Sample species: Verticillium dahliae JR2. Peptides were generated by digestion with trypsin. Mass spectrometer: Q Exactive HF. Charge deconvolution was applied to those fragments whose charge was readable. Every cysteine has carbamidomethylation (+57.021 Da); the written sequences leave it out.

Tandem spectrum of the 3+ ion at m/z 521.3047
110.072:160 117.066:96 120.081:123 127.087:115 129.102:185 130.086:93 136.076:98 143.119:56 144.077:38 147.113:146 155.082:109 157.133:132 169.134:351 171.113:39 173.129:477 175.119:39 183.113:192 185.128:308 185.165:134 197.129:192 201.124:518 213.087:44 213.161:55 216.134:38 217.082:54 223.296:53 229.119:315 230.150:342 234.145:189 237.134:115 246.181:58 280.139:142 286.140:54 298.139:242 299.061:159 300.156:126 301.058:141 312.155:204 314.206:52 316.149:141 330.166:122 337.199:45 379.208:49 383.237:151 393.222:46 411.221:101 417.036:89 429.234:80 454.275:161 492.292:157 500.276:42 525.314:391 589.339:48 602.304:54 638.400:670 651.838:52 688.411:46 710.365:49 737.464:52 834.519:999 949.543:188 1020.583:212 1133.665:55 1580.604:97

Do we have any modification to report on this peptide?
Negative.

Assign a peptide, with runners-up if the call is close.
* IDTVLADPVIAAHVK - 0.99

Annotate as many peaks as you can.
y1 147.113
y2 246.181
y3 383.237
y4 454.275
y5 525.314
y6 638.400
y7 737.464
y8 834.519
y9 949.543
y10 1020.583
y11 1133.665
b2 229.119
b3 330.166
b4 429.234
y1-H2O 129.102
y1-NH3 130.086
b3-H2O 312.155
b4-H2O 411.221
b7-H2O 710.365
a2 201.124
LA-CO internal 157.133
PV-CO internal 169.134
LA internal 185.128
VL-CO internal 185.165
PV internal 197.129
DP internal 213.087
VL internal 213.161
DT internal 217.082
HV internal 237.134
AAH internal 280.139
DTV-H2O internal 298.139
LAD internal 300.156
TVL internal 314.206
DTV internal 316.149
AAHV internal 379.208
IAAH internal 393.222
imm H 110.072